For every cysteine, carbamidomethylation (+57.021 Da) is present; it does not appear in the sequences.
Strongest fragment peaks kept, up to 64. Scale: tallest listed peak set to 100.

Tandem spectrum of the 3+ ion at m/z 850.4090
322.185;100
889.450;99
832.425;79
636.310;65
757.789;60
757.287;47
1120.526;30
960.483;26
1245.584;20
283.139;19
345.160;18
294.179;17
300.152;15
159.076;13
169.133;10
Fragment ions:
322.185,y2 +FR
636.310,y6
832.425,y8 +PV
889.450,y9 +G
960.483,y10 +A
1120.526,y11 +C
300.152,b3 +IGE
1245.584,b12
345.160,internal CLA
First choice: IGESVANIDSVCLACAGPVGAADFR, probable
Mods: only the fixed ones
Explained intensity: 73%
Bond coverage: 8 of 24
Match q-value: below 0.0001
Protein match: Glucokinase (glk, Q9HZ46)
Position in protein: 58-82
Organism: Pseudomonas aeruginosa
Order not shown by the fragments: I1-E3, S4-C12, L13-A14, P18-V19, G20-D23, F24-R25

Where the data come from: The sample under study is from Pseudomonas aeruginosa PAO1. Digested with trypsin. The measurements were made on Q Exactive.